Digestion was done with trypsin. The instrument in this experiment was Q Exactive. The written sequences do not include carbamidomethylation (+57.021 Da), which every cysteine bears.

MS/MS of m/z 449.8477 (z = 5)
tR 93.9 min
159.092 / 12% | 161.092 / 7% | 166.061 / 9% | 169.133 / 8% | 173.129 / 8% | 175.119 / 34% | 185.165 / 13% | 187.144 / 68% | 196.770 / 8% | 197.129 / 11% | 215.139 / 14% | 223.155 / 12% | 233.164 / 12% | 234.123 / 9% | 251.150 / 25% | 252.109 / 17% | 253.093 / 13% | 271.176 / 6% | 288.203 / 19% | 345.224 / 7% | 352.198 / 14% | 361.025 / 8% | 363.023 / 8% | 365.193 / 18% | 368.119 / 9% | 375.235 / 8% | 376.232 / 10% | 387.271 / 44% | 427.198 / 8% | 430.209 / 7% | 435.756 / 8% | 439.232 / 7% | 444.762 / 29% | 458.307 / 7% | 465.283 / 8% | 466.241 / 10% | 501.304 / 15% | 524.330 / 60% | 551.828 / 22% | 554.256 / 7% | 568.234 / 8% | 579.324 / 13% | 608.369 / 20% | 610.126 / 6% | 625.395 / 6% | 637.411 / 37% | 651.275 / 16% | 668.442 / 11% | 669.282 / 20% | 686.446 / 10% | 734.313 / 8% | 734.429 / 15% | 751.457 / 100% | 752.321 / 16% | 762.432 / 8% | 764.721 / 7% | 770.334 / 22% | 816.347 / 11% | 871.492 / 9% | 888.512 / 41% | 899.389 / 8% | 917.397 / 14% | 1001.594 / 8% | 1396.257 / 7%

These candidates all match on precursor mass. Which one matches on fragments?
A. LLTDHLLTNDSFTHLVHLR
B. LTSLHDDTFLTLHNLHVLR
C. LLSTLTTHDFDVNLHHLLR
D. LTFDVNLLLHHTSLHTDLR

It's B: LTSLHDDTFLTLHNLHVLR.

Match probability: 0.99
Fragment ions:
175.12	y1
187.14	a2
197.13	b2-H2O
215.14	b2
223.16	LH-CO internal
251.15	LH internal
252.11	HN internal
253.09	HD internal
271.18	y2-NH3
288.20	y2
352.20	TLH internal
365.19	LHN internal
368.12	HDD internal
376.23	y6++
387.27	y3
439.23	TSLH internal
444.76	y7++
465.28	LTLH internal
466.24	TLHN internal
501.30	y8++
524.33	y4
551.83	y9++
608.37	y10++
637.41	y5
734.43	y6-NH3
751.46	y6
871.49	y7-NH3
888.51	y7
1001.59	y8